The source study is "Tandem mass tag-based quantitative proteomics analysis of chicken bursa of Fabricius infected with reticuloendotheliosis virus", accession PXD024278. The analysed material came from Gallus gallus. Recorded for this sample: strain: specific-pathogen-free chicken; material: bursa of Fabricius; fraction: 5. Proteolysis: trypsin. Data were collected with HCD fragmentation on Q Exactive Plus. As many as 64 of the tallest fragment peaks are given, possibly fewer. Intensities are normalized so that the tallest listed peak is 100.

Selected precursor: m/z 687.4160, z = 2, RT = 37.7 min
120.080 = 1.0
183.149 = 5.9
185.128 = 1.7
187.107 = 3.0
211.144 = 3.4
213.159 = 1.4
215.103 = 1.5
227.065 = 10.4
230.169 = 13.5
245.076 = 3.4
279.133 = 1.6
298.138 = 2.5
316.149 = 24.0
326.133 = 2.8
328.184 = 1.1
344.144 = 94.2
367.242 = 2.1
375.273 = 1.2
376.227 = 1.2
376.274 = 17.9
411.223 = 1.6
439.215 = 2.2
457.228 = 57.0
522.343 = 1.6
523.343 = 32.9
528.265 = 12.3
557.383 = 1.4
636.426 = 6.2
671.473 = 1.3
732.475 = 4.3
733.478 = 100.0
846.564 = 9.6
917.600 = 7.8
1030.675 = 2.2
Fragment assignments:
120.080 → imm(F)
183.149 → internal LP-CO
185.128 → internal LA
187.107 → internal DV-CO
211.144 → internal LP
213.159 → internal VL
215.103 → internal DV
227.065 → b2-H2O
230.169 → cleaved tag
245.076 → b2
316.149 → a3
326.133 → b3-H2O
328.184 → internal DVL
344.144 → b3
376.274 → y1
439.215 → b4-H2O
457.228 → b4
523.343 → y2
528.265 → b5
636.426 → y3
733.478 → y4
846.564 → y5
917.600 → y6
1030.675 → y7
Peptide: [Acetyl]-SDVLALPIFK[TMT6plex] [very strong]
Modifications: acetylation on the N-terminus and a TMT 6/10/11-plex tag on K10; Calculated monoisotopic mass: 1372.8169 Da; Error: +0.4 ppm; Explained intensity: 96%; Bonds covered: 8 of 9; Stretches of unproven order: S1-D2